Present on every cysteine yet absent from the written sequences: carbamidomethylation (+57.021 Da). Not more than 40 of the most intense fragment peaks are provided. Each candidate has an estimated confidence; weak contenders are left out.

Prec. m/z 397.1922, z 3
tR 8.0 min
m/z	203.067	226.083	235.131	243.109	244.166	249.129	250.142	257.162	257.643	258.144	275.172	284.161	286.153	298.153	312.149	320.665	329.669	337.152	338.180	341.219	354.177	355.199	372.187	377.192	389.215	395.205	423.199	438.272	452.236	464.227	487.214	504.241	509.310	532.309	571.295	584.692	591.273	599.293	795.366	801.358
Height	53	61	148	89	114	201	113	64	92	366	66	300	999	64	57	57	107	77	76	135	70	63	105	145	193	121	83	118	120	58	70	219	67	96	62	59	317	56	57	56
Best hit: GK[Lactyl]HGFSDNQK, probability 65%
Measured neutral mass: 1188.555 Da
Annotated peaks:
275.172 → y2
389.215 → y3
504.241 → y4
591.273 → y5
795.366 → y7
258.144 → b2
395.205 → b3
599.293 → b5
801.358 → b7
257.162 → y2-H2O
372.187 → y3-NH3
487.214 → y4-NH3
377.192 → b3-H2O

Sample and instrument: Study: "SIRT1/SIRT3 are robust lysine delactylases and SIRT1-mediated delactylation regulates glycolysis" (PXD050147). The sample derives from Homo sapiens. Sample details: strain: HepG2; material: cells; health: hepatoblastoma; genotype: SIRT1 knockout; extract: lysine lactylation peptide enrichment (pan anti-Kla). Digestion enzyme: trypsin. Precursors were fragmented using HCD; instrument: Q Exactive HF.